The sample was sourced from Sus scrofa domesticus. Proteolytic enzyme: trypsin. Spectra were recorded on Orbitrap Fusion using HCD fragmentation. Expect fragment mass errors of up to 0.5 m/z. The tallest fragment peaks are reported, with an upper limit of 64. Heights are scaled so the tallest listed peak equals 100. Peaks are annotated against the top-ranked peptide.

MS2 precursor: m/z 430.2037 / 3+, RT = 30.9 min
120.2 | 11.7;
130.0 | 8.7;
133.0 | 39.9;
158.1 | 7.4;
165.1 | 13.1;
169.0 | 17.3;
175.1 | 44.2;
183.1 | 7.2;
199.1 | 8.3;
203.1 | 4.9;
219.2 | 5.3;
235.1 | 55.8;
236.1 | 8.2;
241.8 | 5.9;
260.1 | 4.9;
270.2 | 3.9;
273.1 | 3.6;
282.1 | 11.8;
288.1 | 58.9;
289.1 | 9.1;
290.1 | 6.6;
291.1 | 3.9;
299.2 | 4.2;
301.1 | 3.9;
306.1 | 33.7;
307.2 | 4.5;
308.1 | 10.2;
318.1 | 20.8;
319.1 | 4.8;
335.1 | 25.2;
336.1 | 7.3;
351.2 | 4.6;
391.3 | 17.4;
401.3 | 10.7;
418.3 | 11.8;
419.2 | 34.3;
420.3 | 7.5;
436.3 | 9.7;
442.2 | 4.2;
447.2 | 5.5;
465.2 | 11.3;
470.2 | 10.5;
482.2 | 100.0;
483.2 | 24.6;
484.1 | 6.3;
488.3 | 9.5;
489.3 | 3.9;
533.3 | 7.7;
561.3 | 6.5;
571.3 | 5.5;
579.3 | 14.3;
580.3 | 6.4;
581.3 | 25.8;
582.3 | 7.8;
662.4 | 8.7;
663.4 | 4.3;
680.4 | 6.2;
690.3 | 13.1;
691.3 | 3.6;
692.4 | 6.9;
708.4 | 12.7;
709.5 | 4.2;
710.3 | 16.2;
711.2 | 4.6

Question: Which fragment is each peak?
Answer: 175.1 y1; 335.1 y2; 482.2 y3; 581.3 y4; 710.3 y5; 235.1 b2; 306.1 b3; 419.2 b4; 579.3 b5; 708.4 b6; 158.1 y1-NH3; 318.1 y2-NH3; 288.1 b3-H2O; 401.3 b4-H2O; 561.3 b5-H2O; 690.3 b6-H2O; 420.3 b4+i; 483.2 y3+i; 580.3 b5+i; 582.3 y4+i; 691.3 b6-H2O+i; 709.5 b6+i; 711.2 y5+i

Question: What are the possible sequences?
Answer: HPALC[Carbamidomethyl]EVFC[Carbamidomethyl]R
Probability: 99%
Alternative assignments: none found

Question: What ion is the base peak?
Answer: The ion at m/z 482.2 is y3, corresponding to the last 3 residues (FCR), charge 1+.

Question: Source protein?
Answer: Glutathione hydrolase 1 proenzyme (GGT1, P20735), residues 187 to 196 (not unique: other genes encoding it, 5).